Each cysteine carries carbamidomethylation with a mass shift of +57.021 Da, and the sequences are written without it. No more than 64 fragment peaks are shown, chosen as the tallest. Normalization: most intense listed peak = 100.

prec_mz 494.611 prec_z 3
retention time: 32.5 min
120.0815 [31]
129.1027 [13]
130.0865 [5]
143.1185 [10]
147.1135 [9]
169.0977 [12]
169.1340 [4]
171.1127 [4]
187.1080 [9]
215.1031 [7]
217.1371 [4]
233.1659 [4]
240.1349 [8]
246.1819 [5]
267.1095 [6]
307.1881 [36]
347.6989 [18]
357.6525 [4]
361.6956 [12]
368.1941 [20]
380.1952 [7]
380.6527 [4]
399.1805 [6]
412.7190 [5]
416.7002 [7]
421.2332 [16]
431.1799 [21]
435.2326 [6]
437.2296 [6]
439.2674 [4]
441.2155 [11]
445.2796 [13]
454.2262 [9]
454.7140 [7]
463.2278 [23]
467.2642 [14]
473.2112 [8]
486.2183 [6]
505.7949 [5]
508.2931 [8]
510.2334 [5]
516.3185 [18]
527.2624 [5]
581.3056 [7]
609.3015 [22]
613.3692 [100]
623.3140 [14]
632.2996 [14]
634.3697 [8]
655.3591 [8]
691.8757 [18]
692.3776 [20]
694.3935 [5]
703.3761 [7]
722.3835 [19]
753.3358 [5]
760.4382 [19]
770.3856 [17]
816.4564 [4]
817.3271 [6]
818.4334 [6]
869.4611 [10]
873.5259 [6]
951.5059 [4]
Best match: VDKEHLFPAAQVK (99%)
Calculated monoisotopic mass: 1480.8038 Da
Bond coverage: 10 of 12
Source protein: Short-chain specific acyl-CoA dehydrogenase, mitochondrial (ACADS, P16219)
Precursor neutral mass: 1480.811 Da
Interpreted peaks:
120.0815 [31] [immonium F]
129.1027 [13] [y1-H2O]
130.0865 [5] [y1-NH3]
143.1185 [10] [unassigned]
147.1135 [9] [y1]
169.0977 [12] [PA internal]
169.1340 [4] [unassigned]
171.1127 [4] [unassigned]
187.1080 [9] [a2]
215.1031 [7] [b2]
217.1371 [4] [unassigned]
233.1659 [4] [unassigned]
240.1349 [8] [PAA internal]
246.1819 [5] [y2]
267.1095 [6] [EH internal]
307.1881 [36] [y6²⁺]
347.6989 [18] [unassigned]
357.6525 [4] [unassigned]
361.6956 [12] [b6²⁺]
368.1941 [20] [PAAQ internal]
380.1952 [7] [EHL internal]
380.6527 [4] [unassigned]
399.1805 [6] [unassigned]
412.7190 [5] [unassigned]
416.7002 [7] [unassigned]
421.2332 [16] [unassigned]
431.1799 [21] [unassigned]
435.2326 [6] [b7²⁺]
437.2296 [6] [unassigned]
439.2674 [4] [unassigned]
441.2155 [11] [unassigned]
445.2796 [13] [y4]
454.2262 [9] [b4-H2O]
454.7140 [7] [unassigned]
463.2278 [23] [unassigned]
467.2642 [14] [PAAQV internal]
473.2112 [8] [unassigned]
486.2183 [6] [unassigned]
505.7949 [5] [y9²⁺]
508.2931 [8] [KEHL internal]
510.2334 [5] [DKEH internal]
516.3185 [18] [y5]
527.2624 [5] [EHLF internal]
581.3056 [7] [a5]
609.3015 [22] [b5]
613.3692 [100] [y6]
623.3140 [14] [unassigned]
632.2996 [14] [unassigned]
634.3697 [8] [y11²⁺]
655.3591 [8] [unassigned]
691.8757 [18] [y12²⁺]
692.3776 [20] [y12²⁺ 13C]
694.3935 [5] [a6]
703.3761 [7] [unassigned]
722.3835 [19] [b6]
753.3358 [5] [unassigned]
760.4382 [19] [y7]
770.3856 [17] [unassigned]
816.4564 [4] [unassigned]
817.3271 [6] [unassigned]
818.4334 [6] [unassigned]
869.4611 [10] [b7]
873.5259 [6] [y8]
951.5059 [4] [unassigned]

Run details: Organism(s): Homo sapiens. Fragmentation: HCD.